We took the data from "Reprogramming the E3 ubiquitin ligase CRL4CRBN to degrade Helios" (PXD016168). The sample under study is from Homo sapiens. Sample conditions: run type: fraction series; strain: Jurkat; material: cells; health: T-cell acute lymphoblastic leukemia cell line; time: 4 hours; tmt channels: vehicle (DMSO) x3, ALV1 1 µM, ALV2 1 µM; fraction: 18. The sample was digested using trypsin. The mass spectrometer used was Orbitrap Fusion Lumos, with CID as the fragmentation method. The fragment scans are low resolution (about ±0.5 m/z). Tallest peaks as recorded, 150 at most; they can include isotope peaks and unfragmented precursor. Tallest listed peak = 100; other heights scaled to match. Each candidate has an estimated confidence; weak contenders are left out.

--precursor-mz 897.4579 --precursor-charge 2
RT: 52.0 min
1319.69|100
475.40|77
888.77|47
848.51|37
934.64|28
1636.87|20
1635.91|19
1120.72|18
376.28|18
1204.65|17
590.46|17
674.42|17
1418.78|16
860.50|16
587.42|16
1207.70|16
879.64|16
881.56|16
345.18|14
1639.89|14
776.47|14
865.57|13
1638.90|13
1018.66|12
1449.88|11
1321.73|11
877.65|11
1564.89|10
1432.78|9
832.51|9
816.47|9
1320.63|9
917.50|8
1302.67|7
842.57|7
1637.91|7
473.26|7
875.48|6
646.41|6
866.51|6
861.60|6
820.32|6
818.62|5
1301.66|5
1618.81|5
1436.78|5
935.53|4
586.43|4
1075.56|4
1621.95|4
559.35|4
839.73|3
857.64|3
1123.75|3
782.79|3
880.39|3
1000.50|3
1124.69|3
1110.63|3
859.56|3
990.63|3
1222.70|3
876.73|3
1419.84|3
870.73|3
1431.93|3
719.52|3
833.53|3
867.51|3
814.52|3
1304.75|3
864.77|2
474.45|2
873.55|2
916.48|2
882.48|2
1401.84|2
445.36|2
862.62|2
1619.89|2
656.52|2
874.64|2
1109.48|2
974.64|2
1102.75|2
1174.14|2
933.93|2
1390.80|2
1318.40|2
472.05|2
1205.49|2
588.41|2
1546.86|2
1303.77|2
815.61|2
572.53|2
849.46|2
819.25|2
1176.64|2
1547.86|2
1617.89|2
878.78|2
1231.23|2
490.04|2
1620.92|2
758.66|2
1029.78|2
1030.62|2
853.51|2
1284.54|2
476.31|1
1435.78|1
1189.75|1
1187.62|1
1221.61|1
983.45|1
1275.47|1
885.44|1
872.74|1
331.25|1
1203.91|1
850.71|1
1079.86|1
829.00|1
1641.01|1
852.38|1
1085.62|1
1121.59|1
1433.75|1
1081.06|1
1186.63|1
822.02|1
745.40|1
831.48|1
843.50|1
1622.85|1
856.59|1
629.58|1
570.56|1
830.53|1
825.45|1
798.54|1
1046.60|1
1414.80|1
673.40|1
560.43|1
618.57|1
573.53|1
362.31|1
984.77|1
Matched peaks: [(376.28, "y1 +K[TMT6plex]"), (475.40, "y2 +V"), (590.46, "y3 +D"), (719.52, "y4 +E"), (776.47, "y5 +G"), (877.65, "y6 +T"), (934.64, "y7 +G"), (1120.72, "y8 +W"), (1207.70, "y9 +S"), (1321.73, "y10 +N"), (1449.88, "y11 +Q"), (345.18, "b1 +[TMT6plex]-N[Deamidated]"), (473.26, "b2 +Q"), (587.42, "b3 +N"), (674.42, "b4 +S"), (860.50, "b5 +W"), (917.50, "b6 +G"), (1018.66, "b7 +T"), (1075.56, "b8 +G"), (1204.65, "b9 +E"), (1319.69, "b10 +D"), (1418.78, "b11 +V"), (859.56, "y6-H2O"), (1102.75, "y8-H2O"), (1304.75, "y10-NH3"), (1432.78, "y11-NH3"), (656.52, "b4-H2O"), (842.57, "b5-H2O"), (1000.50, "b7-H2O"), (1301.66, "b10-H2O"), (1302.67, "b10-NH3"), (445.36, "a2"), (559.35, "a3"), (646.41, "a4"), (832.51, "a5"), (888.77, "parent-H2O++"), (474.45, "b2 13C"), (476.31, "y2 13C"), (588.41, "b3 13C"), (861.60, "b5 13C"), (878.78, "y6 13C"), (935.53, "y7 13C"), (1121.59, "y8 13C"), (1205.49, "b9 13C"), (1320.63, "b10 13C"), (1419.84, "b11 13C"), (1433.75, "y11-NH3 13C")]
Best match: [TMT6plex]-N[Deamidated]QNSWGTGEDVK[TMT6plex]
Estimated probability: 99%
Other candidates: n/a
Theoretical neutral mass: 1792.8997 Da; Bonds covered: 11 of 11; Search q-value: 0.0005; From protein: Lamin-B1 (LMNB1, P20700); Residues: 517-528; Organism: Homo sapiens; Observed mass: 1792.901 Da; Stretches of unproven order: none